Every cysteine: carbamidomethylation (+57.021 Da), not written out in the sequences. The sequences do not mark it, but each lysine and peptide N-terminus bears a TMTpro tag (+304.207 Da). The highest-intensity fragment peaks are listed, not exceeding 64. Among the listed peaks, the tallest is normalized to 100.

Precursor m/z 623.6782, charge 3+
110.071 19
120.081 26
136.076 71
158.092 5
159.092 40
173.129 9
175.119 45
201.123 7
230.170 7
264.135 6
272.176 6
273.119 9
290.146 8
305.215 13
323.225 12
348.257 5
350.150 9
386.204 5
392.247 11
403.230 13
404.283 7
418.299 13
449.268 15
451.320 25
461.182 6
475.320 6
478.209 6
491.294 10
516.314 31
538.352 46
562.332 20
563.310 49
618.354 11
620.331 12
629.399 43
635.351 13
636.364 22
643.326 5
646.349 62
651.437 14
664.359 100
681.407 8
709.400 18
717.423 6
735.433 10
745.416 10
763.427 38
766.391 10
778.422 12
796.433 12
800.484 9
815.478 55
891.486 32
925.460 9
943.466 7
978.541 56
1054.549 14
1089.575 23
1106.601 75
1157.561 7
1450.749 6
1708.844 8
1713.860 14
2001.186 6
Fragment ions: 136.076 Y immonium; 158.092 y1-NH3; 159.092 W immonium; 173.129 int. TV-CO; 175.119 y1; 201.123 int. TV; 273.119 y2-NH3; 290.146 y2; 305.215 tag ion; 350.150 int. YW; 386.204 y3-NH3; 392.247 b1; 403.230 y3; 449.268 b2; 478.209 int. QYW; 516.314 y4; 563.310 b3; 629.399 y5; 636.364 a4; 646.349 b4-H2O; 664.359 b4; 735.433 a5; 745.416 b5-H2O; 763.427 b5; 815.478 y6; 891.486 b6; 978.541 y7; 1054.549 b7; 1089.575 y8-NH3; 1106.601 y8
Interpretation: SGNTVQYWLLLDR
Confidence in the match: 99%
Alternative assignments: nothing close
Formula: C79[13C]7H134N20[15N]2O24 | Calculated monoisotopic mass: 1868.0117 Da | Error: +0.6 ppm | Intensity explained: 69% | Bonds covered: 12 of 12 | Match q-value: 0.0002 | Protein: Disheveled-associated activator of morphogenesis 1 (Daam1, A0A8I6GM04) | Organism: Rattus norvegicus | Measured neutral mass: 1868.013 Da | Order taken from the database: none

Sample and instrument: The biological material was derived from Rattus norvegicus. Protease used: trypsin. For these measurements the instrument was Q Exactive HF.